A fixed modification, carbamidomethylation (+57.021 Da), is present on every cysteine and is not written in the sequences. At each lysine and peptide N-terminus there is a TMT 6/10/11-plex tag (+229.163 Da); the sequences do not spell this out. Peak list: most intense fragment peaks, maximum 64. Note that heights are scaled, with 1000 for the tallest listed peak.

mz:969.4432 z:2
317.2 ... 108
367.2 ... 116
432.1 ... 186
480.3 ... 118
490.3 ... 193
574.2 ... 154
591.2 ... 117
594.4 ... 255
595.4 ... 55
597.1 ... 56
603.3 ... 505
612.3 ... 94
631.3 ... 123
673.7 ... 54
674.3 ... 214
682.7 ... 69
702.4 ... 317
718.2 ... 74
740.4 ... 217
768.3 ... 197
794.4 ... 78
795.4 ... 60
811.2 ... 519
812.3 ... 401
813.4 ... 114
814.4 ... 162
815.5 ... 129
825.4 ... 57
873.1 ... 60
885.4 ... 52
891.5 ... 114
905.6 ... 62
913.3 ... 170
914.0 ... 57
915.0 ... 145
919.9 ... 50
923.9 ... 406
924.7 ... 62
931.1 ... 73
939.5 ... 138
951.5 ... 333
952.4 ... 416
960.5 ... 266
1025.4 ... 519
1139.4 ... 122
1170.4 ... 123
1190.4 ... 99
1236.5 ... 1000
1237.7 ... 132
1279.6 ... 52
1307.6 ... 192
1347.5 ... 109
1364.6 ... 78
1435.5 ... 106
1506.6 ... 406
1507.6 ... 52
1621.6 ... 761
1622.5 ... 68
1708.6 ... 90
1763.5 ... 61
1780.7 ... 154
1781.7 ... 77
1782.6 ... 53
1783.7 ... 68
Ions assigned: {"432.1": "y3 +PCR", "631.3": "y6 +GAA", "768.3": "y7 +H", "1025.4": "y9 +PC", "1139.4": "y10 +N", "1236.5": "y11 +P", "1621.6": "y14 +PCQ", "811.2": "y14++", "317.2": "b1 +S", "702.4": "b4 +PCQ", "913.3": "b6 +PN", "1170.4": "b8 +PC", "1307.6": "b9 +H", "1435.5": "b11 +GA", "718.2": "b11++", "1506.6": "b12 +A", "674.3": "a4", "885.4": "a6", "1279.6": "a9", "574.2": "y5 or b3", "1347.5": "b10-NH3 or y12-NH3", "960.5": "parent-H2O++", "1237.7": "y11 isotope", "1622.5": "y14 isotope"}
ID: SPCQPNPCHGAAPCR - 0.99
Mods: only the fixed ones
Calculated mass: 1936.8657 Da
Protein match: Agrin (AGRN, O00468)
Location: 1590-1604
Protein's organism: Homo sapiens
Order not fixed by the main ion series: P2-Q4, P7-C8, G10-A11, P13-R15

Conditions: The sample was sourced from Homo sapiens. The proteins were cleaved with trypsin. Instrument: Orbitrap Fusion; fragmentation: CID. Fragment masses are of low resolution, good to about 0.5 m/z.